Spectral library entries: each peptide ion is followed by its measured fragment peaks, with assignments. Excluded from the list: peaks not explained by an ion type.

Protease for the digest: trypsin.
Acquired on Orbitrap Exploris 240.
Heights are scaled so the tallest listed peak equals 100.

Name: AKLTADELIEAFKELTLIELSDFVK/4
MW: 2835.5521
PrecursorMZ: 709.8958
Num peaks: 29
197.128 15 y3²⁺
200.139 14 b2
215.138 26 LT internal
243.134 24 EL internal
246.181 18 y2
350.134 15 SDF internal
371.229 12 KEL internal
393.249 16 y3
508.279 15 y4
595.308 73 y5
729.378 20 b7
780.419 19 b14²⁺
819.421 26 y7-H2O
837.435 100 y7
842.464 53 b8
878.481 29 b16-H2O²⁺
887.489 18 b16²⁺
887.988 23 b16²⁺ M+1
932.505 13 y8-H2O
933.509 13 y8-H2O M+1
935.022 13 b17-H2O²⁺
944.028 18 b17²⁺
950.519 38 y8
955.546 18 b9
1045.603 11 y9-H2O
1063.611 12 y9
1084.589 19 b10
1155.627 21 b11
1302.697 25 b12
Confidence in the match: very high, 99%